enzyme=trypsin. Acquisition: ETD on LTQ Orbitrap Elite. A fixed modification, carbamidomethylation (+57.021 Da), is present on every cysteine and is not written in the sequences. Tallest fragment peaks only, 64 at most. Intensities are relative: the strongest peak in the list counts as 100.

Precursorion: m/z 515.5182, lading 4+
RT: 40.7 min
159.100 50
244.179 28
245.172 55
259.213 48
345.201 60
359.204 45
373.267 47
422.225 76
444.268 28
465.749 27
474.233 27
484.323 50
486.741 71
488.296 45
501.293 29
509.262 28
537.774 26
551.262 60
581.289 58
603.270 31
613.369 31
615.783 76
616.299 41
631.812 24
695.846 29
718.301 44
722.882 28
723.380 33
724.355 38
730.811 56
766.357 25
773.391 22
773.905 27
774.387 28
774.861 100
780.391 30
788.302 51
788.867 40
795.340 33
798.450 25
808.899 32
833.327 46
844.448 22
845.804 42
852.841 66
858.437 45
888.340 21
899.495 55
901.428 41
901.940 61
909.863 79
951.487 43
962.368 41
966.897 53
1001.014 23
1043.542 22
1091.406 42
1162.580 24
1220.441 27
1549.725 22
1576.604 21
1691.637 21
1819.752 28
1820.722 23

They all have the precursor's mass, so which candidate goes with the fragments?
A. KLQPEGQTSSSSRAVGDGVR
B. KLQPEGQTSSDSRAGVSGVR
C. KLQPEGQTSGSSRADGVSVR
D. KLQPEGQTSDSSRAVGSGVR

Result: C, KLQPEGQTSGSSRADGVSVR. Matched c and z ions: 15 for A, 17 for B, 26 for C and 15 for D.

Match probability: 99%
Fragment assignments:
z1 159.100
c2 259.213
z3 345.201
z8^2+ 422.225
z4 444.268
z9^2+ 465.749
c4 484.323
z5 501.293
z10^2+ 509.262
z11^2+ 537.774
z12^2+ 581.289
c5 613.369
z13^2+ 631.812
z14^2+ 695.846
c14^2+ 722.882
c14^2+ iso1 723.380
z15^2+ 724.355
c15^2+ 780.391
z16^2+ 788.867
c7 798.450
c16^2+ 808.899
c17^2+ 858.437
c8 899.495
z18^2+ 901.428
c18^2+ 901.940
c19^2+ 951.487
c10 1043.542
z12+H 1162.580